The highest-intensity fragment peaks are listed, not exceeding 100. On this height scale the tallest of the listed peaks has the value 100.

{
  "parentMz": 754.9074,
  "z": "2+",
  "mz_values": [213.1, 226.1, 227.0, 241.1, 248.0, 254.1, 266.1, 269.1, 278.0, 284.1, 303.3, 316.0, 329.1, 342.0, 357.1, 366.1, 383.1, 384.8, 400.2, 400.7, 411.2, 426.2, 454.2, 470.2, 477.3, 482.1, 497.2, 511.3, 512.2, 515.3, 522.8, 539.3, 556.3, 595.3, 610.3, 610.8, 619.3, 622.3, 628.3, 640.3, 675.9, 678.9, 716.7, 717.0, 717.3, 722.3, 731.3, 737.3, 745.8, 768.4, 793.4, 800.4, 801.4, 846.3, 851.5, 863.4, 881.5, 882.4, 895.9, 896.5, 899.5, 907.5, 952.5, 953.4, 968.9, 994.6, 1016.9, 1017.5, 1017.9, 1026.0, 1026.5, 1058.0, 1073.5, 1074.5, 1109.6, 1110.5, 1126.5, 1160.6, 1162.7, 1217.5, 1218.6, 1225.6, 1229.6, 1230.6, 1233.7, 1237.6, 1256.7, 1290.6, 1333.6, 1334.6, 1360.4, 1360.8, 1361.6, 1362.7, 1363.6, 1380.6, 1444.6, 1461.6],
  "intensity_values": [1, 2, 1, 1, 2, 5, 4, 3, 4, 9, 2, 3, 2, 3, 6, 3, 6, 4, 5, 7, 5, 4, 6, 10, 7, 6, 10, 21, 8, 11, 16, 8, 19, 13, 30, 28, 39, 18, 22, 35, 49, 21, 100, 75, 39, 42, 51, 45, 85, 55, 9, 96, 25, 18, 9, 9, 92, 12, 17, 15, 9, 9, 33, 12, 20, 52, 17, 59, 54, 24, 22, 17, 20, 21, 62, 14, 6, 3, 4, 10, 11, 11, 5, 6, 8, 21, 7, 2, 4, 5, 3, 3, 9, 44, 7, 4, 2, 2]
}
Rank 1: ASIQDLIQEQVHK
Conf.: 99%
Mods: none | Theoretical neutral mass: 1507.7995 Da | Precursor error: +0.5 ppm | Cleavages seen: 11 of 12 | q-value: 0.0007 | Source protein: Glutaredoxin (BAE27_07800, A0A1E7YSS8) | Position in protein: 2-14 | Species: Acidithiobacillus caldus | Precursor neutral mass: 1507.800 Da | Order not fixed by the main ion series: A1-S2
Peak labels:
* 254.1 = b3-H2O
* 266.1 = y2-H2O
* 284.1 = y2
* 384.8 = y6²⁺
* 400.2 = b4
* 497.2 = b5-H2O
* 511.3 = y4
* 512.2 = y4 iso1
* 515.3 = b5
* 610.3 = b6-H2O or y10-H2O²⁺
* 619.3 = y10²⁺
* 622.3 = y5-H2O
* 628.3 = b6
* 640.3 = y5
* 675.9 = y11²⁺
* 745.8 = prec-H2O²⁺
* 768.4 = y6
* 851.5 = b8-H2O
* 863.4 = y7-H2O
* 881.5 = y7
* 882.4 = y7 iso1
* 994.6 = y8
* 1109.6 = y9
* 1110.5 = y9 iso1
* 1126.5 = b10
* 1225.6 = b11
* 1237.6 = y10
* 1333.6 = y11-NH3
* 1334.6 = a12
* 1362.7 = b12
* 1363.6 = b12 iso1

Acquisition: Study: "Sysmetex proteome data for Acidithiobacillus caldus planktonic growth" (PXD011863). Origin (species): Acidithiobacillus caldus. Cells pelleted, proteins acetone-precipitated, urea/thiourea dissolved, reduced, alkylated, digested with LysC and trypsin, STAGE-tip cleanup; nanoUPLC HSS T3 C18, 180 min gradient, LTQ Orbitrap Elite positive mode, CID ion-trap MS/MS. Conditions of this sample: material: planktonic cells. Enzyme used for proteolysis: trypsin. Measurements were performed with LTQ Orbitrap Elite as the instrument. Fragment masses are of low resolution, good to about 0.5 m/z.